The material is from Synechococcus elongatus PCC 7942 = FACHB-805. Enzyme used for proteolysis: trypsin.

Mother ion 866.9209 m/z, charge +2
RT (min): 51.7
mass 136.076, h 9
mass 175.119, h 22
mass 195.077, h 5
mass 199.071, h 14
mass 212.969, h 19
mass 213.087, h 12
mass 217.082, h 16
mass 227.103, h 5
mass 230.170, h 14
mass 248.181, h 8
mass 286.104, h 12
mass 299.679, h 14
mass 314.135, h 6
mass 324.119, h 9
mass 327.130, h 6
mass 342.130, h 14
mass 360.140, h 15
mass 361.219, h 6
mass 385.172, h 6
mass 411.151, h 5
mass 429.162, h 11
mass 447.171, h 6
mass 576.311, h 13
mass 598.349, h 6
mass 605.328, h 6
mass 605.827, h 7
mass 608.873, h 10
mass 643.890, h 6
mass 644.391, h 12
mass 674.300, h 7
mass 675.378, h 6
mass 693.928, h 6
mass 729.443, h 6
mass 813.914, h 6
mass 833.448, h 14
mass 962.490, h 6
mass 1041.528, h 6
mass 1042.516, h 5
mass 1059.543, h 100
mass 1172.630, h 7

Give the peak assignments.
175.119,y1
199.071,int SE-H2O
213.087,b2-H2O
217.082,int SE
227.103,int PE
314.135,int PES
342.130,b3-H2O
360.140,b3
361.219,y3
385.172,int PESA
429.162,b4-H2O
447.171,b4
576.311,y5
674.300,b6
675.378,y6
833.448,y8
962.490,y9
1041.528,y10-H2O
1042.516,y10-NH3
1059.543,y10
1172.630,y11

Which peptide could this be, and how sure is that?
  [Acetyl]-TSESNLPESAVSQSVR (0.99)

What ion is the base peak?
Peak at m/z 1059.543, assigned y10: the last 10 residues (PESAVSQSVR), charge 1+.